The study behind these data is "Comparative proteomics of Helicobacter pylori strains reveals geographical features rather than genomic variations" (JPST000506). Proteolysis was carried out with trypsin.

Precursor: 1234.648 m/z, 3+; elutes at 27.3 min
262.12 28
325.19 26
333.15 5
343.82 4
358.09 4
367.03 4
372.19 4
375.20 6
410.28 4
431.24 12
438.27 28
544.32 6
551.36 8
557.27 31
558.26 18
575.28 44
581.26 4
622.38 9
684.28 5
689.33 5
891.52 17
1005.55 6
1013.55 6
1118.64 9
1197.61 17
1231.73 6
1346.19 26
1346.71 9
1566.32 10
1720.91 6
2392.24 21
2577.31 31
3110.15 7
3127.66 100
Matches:
1) EIFNAPLNIIANPNC(cam)STIQMTQILNPLHLHFK (probable)
Modifications: carbamidomethylation on C15 | Elemental formula: C167H265N45O46S2 | Backbone bonds with an ion: 9 of 31 | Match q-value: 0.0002 | Neutral mass: 3700.922 Da | Order taken from the database: E1-A5, P6-I10, A11-N12, P13-Q22, P26-H28, H30-K32
What each peak is:
262.12 28 int FN
325.19 26 int PLN
333.15 5 int FNA
343.82 4 ?
358.09 4 ?
367.03 4 ?
372.19 4 b3-H2O
375.20 6 int IFN
410.28 4 ?
431.24 12 y3
438.27 28 int PLNI
544.32 6 y4
551.36 8 ?
557.27 31 b5-H2O
558.26 18 b5-NH3
575.28 44 b5
581.26 4 ?
622.38 9 ?
684.28 5 ?
689.33 5 ?
891.52 17 y7
1005.55 6 y8
1013.55 6 ?
1118.64 9 y9
1197.61 17 ?
1231.73 6 y10
1346.19 26 ?
1346.71 9 ?
1566.32 10 ?
1720.91 6 ?
2392.24 21 y20
2577.31 31 y22
3110.15 7 ?
3127.66 100 y27